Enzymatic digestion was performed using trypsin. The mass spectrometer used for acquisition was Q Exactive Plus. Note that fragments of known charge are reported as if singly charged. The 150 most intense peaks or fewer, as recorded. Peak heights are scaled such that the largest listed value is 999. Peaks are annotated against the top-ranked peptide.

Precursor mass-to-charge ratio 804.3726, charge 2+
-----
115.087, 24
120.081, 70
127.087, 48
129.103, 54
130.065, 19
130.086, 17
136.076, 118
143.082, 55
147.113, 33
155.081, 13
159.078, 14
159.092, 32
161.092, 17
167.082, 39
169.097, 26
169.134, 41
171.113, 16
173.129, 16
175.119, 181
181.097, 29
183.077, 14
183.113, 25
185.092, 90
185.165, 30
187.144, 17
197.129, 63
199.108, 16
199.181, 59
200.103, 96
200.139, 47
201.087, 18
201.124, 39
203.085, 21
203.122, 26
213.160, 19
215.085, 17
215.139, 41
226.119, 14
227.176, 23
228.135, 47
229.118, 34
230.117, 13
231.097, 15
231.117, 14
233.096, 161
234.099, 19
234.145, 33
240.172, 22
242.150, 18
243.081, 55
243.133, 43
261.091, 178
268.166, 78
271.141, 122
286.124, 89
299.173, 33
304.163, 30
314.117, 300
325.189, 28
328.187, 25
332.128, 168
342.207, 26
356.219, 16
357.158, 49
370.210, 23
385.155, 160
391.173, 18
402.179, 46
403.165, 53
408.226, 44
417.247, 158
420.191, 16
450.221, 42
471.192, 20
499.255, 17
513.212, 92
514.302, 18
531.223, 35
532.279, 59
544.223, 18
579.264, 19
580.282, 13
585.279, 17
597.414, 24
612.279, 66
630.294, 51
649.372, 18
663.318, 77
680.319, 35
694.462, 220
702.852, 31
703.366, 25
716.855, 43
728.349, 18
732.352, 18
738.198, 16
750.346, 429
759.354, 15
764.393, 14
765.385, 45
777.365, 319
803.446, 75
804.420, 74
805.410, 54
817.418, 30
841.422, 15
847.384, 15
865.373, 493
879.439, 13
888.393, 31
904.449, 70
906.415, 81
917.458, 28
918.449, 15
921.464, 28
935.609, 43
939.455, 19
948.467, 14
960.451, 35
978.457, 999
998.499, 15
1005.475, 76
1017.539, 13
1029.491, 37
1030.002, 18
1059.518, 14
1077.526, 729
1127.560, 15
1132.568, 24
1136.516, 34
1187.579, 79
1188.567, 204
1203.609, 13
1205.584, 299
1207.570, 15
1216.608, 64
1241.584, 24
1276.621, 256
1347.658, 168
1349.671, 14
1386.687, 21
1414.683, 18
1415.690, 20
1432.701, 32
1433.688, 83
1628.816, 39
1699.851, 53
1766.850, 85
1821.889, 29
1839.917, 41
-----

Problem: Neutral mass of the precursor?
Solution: 1606.731 Da, which is the difference m/z − 1.00728 multiplied by 2.

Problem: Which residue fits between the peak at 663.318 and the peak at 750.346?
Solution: Observed 87.028, residue mass 87.032, matched to serine (S).

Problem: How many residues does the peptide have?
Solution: Number of residues: 14.

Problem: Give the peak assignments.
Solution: 175.119 y1 | 304.163 y2 | 417.247 y3 | 532.279 y4 | 663.318 y5 | 750.346 y6 | 865.373 y7 | 978.457 y8 | 1077.526 y9 | 1205.584 y10 | 1276.621 y11 | 1347.658 y12 | 261.091 b2 | 332.128 b3 | 403.165 b4 | 531.223 b5 | 630.294 b6 | 960.451 y8-H2O | 1059.518 y9-H2O | 1187.579 y10-H2O | 1188.567 y10-NH3 | 243.081 b2-H2O | 314.117 b3-H2O | 385.155 b4-H2O | 513.212 b5-H2O | 612.279 b6-H2O | 233.096 a2 | 115.087 AA-CO internal | 143.082 AA internal | 185.165 VL-CO internal | 200.103 AQ internal | 200.139 QV-CO internal | 201.124 LD-CO internal | 203.085 MA internal | 213.160 VL internal | 215.139 LE-CO internal | 228.135 QV internal | 229.118 LD internal | 243.133 LE internal | 271.141 AAQ internal | 299.173 AQV internal | 328.187 VLD internal | 370.210 AAQV internal | 402.179 MAAQ internal | 234.099 a2 iso1

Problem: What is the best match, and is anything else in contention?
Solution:
- EMAAQVLDSMDLER - very high, 99%

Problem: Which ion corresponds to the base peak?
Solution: That peak, m/z 978.457, is y8: the last 8 residues (LDSMDLER), charge 1+.

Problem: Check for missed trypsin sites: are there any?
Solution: None were missed.

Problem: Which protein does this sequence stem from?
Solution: Elongation factor 4 (lepA, A0A7H8UED1), residues 35 to 48.

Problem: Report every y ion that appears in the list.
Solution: y1, y2, y3, y4, y5, y6, y7, y8, y9, y10, y11 and y12.